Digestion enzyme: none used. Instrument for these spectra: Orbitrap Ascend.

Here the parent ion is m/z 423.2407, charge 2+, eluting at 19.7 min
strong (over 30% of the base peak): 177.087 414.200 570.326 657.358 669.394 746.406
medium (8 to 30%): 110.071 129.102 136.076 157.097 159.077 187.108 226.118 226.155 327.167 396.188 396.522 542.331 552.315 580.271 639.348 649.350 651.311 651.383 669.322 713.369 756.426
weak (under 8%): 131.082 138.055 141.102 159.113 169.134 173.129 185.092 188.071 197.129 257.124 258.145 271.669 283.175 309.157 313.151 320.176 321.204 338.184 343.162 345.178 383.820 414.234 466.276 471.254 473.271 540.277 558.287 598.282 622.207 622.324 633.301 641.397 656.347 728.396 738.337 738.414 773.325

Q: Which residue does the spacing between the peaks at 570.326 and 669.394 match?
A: Gap of 99.068 observed, consistent with residue mass 99.068 for valine (V).

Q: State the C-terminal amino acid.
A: Alanine [A].

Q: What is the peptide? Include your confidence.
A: VPKSASVSA
Confidence in the match: 99%

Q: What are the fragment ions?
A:
177.09  y(2)+
746.41  y(8)+
669.39  b(7)+
570.33  b(6)+
552.32  b(6)-H2O+
159.08  y(2)-H2O+
226.16  internal PK
649.35  y(7)+
187.11  internal SV
651.38  b(7)-H2O+
542.33  a(6)+
756.43  b(8)+
159.11  internal SV-CO
258.15  y(3)-H2O+
169.13  a(2)+
641.40  a(7)+
197.13  b(2)+
728.40  y(8)-H2O+
738.41  b(8)-H2O+
414.23  precursor-H2O++
471.25  internal PKSAS
345.18  y(4)-H2O+